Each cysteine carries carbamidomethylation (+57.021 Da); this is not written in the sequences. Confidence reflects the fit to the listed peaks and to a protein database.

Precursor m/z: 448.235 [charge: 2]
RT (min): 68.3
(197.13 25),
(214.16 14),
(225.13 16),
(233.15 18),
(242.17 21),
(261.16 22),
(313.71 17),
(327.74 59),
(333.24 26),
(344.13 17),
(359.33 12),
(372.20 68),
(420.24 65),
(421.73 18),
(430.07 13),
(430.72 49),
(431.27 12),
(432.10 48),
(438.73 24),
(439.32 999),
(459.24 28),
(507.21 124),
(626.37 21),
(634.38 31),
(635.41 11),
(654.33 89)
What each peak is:
333.24: y(2) +WK
420.24: y(3) +S
507.21: y(4) +S
654.33: y(5) +F
327.74: y(5) 2+
242.17: b(2) +QI
225.13: b(2)-NH3
372.20: b(3)-NH3
459.24: b(4)-NH3
439.32: prec-H2O 2+
Matches:
* QIFSSWK (prob. 0.98)
Backbone bonds with an ion: 4 of 6
Precursor neutral mass: 894.455 Da
Residues whose order the peaks leave open: Q1-I2, W6-K7

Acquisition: Sample origin: Prymnesium parvum. Sample details: strain: 12B1; material: lyophilized cell pellet; extract: tryptic peptides (urea/SDS lysate). Proteolysis: trypsin. Instrument: Orbitrap Fusion (fragmentation by CID). Low-resolution MS/MS; allow 0.5 m/z on fragment masses.